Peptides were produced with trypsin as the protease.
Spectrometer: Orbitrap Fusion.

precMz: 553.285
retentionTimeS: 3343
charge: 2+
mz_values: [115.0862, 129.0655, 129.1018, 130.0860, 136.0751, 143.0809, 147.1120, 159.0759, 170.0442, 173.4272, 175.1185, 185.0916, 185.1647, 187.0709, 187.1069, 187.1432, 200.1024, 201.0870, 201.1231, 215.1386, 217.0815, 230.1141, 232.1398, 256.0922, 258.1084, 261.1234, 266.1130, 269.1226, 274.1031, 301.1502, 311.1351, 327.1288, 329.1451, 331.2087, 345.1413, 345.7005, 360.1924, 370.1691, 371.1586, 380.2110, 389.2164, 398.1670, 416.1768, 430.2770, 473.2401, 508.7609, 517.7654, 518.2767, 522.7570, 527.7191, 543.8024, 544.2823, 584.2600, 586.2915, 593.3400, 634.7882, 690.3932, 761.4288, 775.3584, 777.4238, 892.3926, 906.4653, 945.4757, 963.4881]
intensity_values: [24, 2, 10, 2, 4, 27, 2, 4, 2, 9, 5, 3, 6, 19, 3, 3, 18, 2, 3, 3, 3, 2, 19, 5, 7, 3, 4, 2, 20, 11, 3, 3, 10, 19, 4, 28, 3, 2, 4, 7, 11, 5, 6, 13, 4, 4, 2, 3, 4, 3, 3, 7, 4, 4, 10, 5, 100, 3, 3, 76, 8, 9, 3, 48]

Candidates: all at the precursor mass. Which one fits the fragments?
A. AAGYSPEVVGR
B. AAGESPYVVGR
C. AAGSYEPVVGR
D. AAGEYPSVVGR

Option B.

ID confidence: near certain, 99%
Labelled peaks:
y1 175.1185
y2 232.1398
y3 331.2087
y4 430.2770
y5 593.3400
y6 690.3932
y6 2+ 345.7005
y7 777.4238
y7 2+ 389.2164
y8 906.4653
y9 963.4881
y10 2+ 517.7654
b2 143.0809
b3 200.1024
b4 329.1451
b5 416.1768
b8 775.3584
y7-H2O 2+ 380.2110
y9-H2O 945.4757
y9-H2O 2+ 473.2401
y10-H2O 2+ 508.7609
b4-H2O 311.1351
b5-H2O 398.1670
a2 115.0862
a4 301.1502
precursor-H2O 2+ 544.2823
int(AG) 129.0655
int(GE-CO) 159.0759
int(SP) 185.0916
int(GE) 187.0709
int(ES) 217.0815
int(GES-H2O) 256.0922
int(AGE) 258.1084
int(PY) 261.1234
int(GES) 274.1031
int(AGES) 345.1413
int(PYV) 360.1924
int(GESP) 371.1586
imm(Y) 136.0751